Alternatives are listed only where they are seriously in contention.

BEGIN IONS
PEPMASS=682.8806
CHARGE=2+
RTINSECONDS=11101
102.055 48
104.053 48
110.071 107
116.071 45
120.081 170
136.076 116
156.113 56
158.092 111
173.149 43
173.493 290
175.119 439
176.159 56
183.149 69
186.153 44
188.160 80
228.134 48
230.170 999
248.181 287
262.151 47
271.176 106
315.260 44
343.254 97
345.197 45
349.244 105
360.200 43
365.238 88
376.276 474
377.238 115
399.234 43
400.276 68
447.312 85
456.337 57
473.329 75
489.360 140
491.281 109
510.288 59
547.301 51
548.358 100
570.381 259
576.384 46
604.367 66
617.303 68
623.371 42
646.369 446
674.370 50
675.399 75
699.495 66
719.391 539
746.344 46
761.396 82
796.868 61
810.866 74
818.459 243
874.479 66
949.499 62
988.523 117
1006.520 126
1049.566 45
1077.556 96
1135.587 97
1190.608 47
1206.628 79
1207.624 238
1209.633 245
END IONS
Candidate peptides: {"(tmt)-FNLDVMGALR": 0.99}
Modified residues: a TMT 6/10/11-plex tag on the N-terminus
Calculated mass: 1363.7485 Da
Precursor error: -1.4 ppm
Matched intensity: 50%
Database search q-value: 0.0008
Precursor neutral mass: 1363.747 Da
Peptide ends: one end was not made by the enzyme
Matched peaks: imm(M) at 104.053; imm(F) at 120.081; y1-17 at 158.092; y1 at 175.119; tag ion at 230.170; y2-17 at 271.176; a1 at 349.244; b1 at 377.238; y4-17 at 399.234; b2 at 491.281; y5 at 547.301; b3 at 604.367; y6 at 646.369; precursor-17^2 at 674.370; b4 at 719.391; y7 at 761.396; b5 at 818.459; y8 at 874.479; b6 at 949.499; y9 at 988.523; b7 at 1006.520; a8 at 1049.566; b8 at 1077.556

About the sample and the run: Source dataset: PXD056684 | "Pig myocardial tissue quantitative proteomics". The sample is from Sus scrofa domesticus. Myocardial proteins were digested with trypsin on 30K filters and labelled with TMT10plex. Peptides were separated on a 50 cm C18 nano-column with a 300 min gradient and analysed on an Orbitrap Fusion by DDA with HCD fragmentation. Digest: trypsin. These are HCD spectra acquired on Orbitrap Fusion.